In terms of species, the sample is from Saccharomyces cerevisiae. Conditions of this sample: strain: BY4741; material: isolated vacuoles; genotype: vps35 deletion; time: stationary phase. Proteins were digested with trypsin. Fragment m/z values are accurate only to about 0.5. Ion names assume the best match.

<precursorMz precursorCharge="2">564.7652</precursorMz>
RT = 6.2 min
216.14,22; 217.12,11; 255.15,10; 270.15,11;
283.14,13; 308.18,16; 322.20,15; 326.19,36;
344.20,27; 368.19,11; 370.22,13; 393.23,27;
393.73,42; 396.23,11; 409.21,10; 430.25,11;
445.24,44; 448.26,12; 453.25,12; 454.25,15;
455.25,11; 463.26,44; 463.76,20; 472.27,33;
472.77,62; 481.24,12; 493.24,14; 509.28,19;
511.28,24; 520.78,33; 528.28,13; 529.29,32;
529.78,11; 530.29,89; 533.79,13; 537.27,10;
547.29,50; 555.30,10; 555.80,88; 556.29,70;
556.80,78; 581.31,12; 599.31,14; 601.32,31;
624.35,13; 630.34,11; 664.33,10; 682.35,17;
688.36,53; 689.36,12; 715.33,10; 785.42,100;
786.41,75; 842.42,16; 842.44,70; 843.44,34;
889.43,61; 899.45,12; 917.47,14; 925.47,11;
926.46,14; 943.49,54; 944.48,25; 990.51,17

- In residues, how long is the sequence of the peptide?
  A total of 12 residues.

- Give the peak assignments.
  y(5) 530.29
y(6) 601.32
y(7) 688.36
y(8) 785.42
y(8)^2+ 393.23
y(9) 842.44
y(10) 943.49
y(10)^2+ 472.27
y(11)^2+ 529.29
b(4) 344.20
b(6) 528.28
b(7) 599.31
y(10)-H2O 925.47
b(3)-NH3 270.15
b(4)-H2O 326.19
b(6)-NH3 511.28
b(7)-H2O 581.31
b(8)-H2O 682.35
precursor-H2O^2+ 555.80
y(7) iso1 689.36
y(9) iso1 843.44
y(10) iso1 944.48

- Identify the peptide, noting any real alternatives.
  ANTGPSATATTH
Estimated probability: 99%
Could also be: n/a